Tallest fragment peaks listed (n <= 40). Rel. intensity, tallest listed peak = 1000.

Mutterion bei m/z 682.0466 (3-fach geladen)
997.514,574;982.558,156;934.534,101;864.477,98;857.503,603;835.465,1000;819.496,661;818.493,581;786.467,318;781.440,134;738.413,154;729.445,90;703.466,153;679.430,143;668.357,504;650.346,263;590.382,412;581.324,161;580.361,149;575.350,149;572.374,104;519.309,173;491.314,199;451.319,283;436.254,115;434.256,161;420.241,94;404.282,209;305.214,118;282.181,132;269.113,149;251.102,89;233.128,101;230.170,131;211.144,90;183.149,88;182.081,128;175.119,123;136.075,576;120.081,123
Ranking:
- (+304.21)-EFSITDLVPYSVTLR: confident, 99%
Chemical formula: C88[13C]7H151N19[15N]2O28
Monoisotopic mass: 2043.1213 Da
Intensity explained: 45%
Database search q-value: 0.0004
Protein match: Heat shock 70 kDa protein 4L (Hspa4l, P48722)
Order not fixed by the main ion series: T5-D6, S11-L14
Assignments:
- 120.081: immonium F
- 136.075: immonium Y
- 175.119: y_1
- 251.102: internal-YS
- 305.214: intact tag
- 434.256: b_1
- 575.350: y_5
- 581.324: b_2
- 650.346: b_3-H2O
- 668.357: b_3
- 738.413: y_6
- 781.440: b_4
- 835.465: y_7
- 864.477: b_5-H2O
- 934.534: y_8
- 997.514: b_6

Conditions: The sample material stems from Mus musculus. Protease for the digest: trypsin. The measurements were made on Orbitrap Fusion Lumos.